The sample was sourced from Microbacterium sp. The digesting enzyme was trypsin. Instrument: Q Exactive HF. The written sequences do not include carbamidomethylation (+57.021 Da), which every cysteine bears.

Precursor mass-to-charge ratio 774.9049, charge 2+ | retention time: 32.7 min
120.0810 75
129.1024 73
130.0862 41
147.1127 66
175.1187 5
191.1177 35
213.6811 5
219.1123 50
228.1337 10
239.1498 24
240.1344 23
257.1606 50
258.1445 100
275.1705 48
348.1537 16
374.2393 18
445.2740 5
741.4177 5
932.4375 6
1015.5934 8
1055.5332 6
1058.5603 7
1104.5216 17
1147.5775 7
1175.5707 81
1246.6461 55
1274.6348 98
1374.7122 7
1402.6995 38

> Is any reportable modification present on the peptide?
The answer is no.

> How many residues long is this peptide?
It has 14 residues.

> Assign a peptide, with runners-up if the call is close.
FAEADERLTAAVQK
Confidence in the match: 0.99

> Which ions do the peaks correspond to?
y2-NH3	258.14
b12	1274.63
b11	1175.57
immonium F	120.08
y1-H2O	129.10
y1	147.11
a12	1246.65
y2-H2O	257.16
b2	219.11
y2	275.17
y1-NH3	130.09
b13	1402.70
a2	191.12
y3	374.24
b10	1104.52
b3	348.15
internal VQ	228.13
y9	1015.59
a11	1147.58
b8	932.44
y4	445.27